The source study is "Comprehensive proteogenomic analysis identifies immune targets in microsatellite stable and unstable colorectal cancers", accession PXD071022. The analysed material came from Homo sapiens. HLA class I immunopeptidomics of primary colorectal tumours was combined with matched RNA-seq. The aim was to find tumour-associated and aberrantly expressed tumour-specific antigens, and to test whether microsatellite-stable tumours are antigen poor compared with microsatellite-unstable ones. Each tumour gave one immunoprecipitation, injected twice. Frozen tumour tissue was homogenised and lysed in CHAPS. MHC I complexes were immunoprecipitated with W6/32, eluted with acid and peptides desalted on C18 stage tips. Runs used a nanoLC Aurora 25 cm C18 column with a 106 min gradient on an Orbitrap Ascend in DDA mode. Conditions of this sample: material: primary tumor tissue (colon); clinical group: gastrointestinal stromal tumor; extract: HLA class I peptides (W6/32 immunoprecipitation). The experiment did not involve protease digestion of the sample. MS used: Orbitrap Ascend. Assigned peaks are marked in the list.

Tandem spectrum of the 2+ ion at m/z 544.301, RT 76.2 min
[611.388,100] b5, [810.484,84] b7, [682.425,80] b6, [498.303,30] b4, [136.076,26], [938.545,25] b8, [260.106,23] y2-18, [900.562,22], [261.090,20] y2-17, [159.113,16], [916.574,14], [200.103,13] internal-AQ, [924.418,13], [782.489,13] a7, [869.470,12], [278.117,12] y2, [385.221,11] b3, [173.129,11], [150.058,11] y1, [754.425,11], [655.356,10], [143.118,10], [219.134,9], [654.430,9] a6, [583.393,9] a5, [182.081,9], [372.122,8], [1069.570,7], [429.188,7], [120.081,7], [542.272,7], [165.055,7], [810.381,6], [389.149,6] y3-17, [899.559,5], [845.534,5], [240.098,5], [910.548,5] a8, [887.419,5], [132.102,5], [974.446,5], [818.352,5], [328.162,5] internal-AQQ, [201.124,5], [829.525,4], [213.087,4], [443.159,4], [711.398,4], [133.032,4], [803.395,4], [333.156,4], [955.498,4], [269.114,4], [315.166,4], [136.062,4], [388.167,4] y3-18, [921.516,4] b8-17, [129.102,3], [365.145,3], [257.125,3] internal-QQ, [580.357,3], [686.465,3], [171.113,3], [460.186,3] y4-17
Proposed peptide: RLDLIAQQM
Reliability: confident
Mods: none; Formula: C46H82N14O14S; Theoretical neutral mass: 1086.5856 Da; Explained intensity: 60%; Bond coverage: 6 of 8; From protein: V-type proton ATPase subunit E 1 (ATP6V1E1, P36543); Organism: Homo sapiens; Observed mass: 1086.587 Da